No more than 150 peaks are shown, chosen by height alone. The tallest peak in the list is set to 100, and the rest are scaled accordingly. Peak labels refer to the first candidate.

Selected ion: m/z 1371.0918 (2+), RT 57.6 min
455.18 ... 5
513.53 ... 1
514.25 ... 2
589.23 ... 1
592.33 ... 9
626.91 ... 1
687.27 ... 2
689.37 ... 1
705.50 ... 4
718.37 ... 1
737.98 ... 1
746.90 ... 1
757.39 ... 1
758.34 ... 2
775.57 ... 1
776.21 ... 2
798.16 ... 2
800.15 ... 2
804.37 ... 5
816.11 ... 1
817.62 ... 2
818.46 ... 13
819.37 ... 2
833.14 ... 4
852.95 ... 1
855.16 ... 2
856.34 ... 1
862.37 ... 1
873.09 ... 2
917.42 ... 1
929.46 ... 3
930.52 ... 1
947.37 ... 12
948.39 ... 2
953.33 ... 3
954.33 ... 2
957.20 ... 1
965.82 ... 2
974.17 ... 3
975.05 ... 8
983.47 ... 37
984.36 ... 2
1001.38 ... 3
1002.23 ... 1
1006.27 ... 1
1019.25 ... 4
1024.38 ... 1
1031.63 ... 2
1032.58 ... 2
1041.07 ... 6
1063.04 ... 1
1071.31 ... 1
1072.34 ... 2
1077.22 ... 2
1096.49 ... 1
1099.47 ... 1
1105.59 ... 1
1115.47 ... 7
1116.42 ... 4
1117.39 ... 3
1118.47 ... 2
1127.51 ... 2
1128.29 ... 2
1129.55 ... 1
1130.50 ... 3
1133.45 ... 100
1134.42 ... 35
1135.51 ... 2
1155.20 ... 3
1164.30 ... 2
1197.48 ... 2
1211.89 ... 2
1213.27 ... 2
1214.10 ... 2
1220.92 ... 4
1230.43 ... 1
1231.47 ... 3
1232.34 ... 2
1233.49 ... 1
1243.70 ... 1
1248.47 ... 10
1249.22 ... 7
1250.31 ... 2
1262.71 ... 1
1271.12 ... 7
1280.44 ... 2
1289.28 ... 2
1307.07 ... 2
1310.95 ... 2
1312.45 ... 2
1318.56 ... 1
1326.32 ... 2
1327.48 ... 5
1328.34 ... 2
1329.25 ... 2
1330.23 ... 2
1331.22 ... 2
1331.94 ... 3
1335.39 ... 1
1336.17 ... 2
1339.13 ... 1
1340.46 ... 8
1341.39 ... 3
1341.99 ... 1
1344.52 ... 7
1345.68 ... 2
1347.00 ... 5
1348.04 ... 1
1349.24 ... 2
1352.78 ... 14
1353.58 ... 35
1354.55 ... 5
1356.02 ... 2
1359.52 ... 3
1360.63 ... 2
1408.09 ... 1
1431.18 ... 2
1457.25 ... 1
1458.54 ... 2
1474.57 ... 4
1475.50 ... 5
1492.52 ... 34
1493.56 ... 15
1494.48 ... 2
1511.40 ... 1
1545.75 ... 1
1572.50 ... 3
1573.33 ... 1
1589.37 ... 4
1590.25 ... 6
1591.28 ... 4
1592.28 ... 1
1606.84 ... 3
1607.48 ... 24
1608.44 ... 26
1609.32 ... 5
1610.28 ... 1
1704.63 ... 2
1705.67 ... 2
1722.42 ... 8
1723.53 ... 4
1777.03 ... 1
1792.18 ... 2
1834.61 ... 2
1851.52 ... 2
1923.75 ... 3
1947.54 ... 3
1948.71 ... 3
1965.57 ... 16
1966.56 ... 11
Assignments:
m/z 455.18: y3
m/z 592.33: y4
m/z 818.46: y6
m/z 947.37: y7
m/z 1133.45: y9
m/z 1248.47: y10
m/z 1492.52: y12
m/z 1607.48: y13
m/z 804.37: y13++
m/z 1851.52: y15
m/z 1965.57: y16
m/z 983.47: y16++
m/z 1327.48: y22++
m/z 776.21: b7
m/z 1019.25: b9
m/z 1249.22: b11
m/z 1923.75: b17
m/z 929.46: y7-H2O
m/z 1115.47: y9-H2O
m/z 1359.52: y11-H2O
m/z 1474.57: y12-H2O
m/z 1705.67: y14-NH3
m/z 514.25: b5-H2O
m/z 873.09: b8-NH3
m/z 1001.38: b9-H2O
m/z 819.37: y6 M+1
m/z 930.52: y7-H2O M+1
m/z 948.39: y7 M+1
m/z 1250.31: b11 M+1
m/z 1966.56: y16 M+1
Proposed peptides:
#1 SLTMVEDNEDDDEDGEELLHHHR(+6.02) 99%
Elemental formula: C104[13C]6H167N33O47S; Calculated monoisotopic mass: 2740.1614 Da; Explained intensity: 46%; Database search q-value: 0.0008

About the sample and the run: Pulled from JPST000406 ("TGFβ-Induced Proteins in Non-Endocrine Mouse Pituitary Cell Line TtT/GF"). The sample analysed here came from Mus musculus. Experimental condition: strain: TtT/GF; material: cultured cells; silac mix: vehicle (light) and SB431542 TGFβ receptor I inhibitor (heavy); fraction: fraction 17. Proteolysis was carried out with trypsin. MS instrument: LTQ Orbitrap. Fragment m/z values are accurate only to about 0.5.